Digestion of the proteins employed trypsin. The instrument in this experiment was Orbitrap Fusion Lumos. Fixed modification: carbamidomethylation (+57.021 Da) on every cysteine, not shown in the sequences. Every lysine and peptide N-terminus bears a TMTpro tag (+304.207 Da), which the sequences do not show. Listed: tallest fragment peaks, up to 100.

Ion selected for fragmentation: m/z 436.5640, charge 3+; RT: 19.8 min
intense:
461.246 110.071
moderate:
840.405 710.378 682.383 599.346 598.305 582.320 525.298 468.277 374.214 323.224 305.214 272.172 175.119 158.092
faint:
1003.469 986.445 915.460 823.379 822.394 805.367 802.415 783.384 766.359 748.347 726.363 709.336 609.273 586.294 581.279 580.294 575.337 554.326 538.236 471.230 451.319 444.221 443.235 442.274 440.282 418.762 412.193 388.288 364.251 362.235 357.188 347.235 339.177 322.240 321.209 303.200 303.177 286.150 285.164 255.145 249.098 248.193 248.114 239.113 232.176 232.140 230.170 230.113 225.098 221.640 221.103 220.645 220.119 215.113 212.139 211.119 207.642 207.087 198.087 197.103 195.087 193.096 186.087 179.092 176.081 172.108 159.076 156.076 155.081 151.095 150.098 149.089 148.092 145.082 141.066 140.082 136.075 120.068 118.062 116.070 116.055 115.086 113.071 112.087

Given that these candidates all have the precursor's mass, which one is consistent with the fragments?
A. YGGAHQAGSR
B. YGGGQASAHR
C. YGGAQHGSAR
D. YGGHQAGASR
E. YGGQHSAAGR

Option: E; peptide: YGGQHSAAGR.

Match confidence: very strong, 99%
Peak labels:
| m/z | ion |
|---|---|
| 110.071 | Imm-H |
| 112.087 | Imm-R-NH3 |
| 136.075 | Imm-Y |
| 141.066 | int(SA-H2O) |
| 158.092 | y1-NH3 |
| 159.076 | int(SA) |
| 175.119 | y1 |
| 186.087 | int(GQ) |
| 197.103 | int(HS-CO) |
| 207.087 | int(HS-H2O) |
| 215.113 | y2-NH3 |
| 225.098 | int(HS) |
| 230.113 | int(SAA) |
| 232.140 | y2 |
| 285.164 | y3-H2O |
| 286.150 | y3-NH3 |
| 303.177 | y3 |
| 305.214 | tag ion |
| 357.188 | y4-NH3 |
| 374.214 | y4 |
| 412.193 | y9-NH3^2+ |
| 440.282 | a1 |
| 443.235 | y5-H2O |
| 444.221 | y5-NH3 |
| 461.246 | y5 |
| 468.277 | b1 |
| 525.298 | b2 |
| 554.326 | a3 |
| 580.294 | y6-H2O |
| 581.279 | y6-NH3 |
| 582.320 | b3 |
| 598.305 | y6 |
| 682.383 | a4 |
| 709.336 | y7-NH3 |
| 710.378 | b4 |
| 726.363 | y7 |
| 766.359 | y8-NH3 |
| 783.384 | y8 |
| 822.394 | y9-H2O |
| 823.379 | y9-NH3 |
| 840.405 | y9 |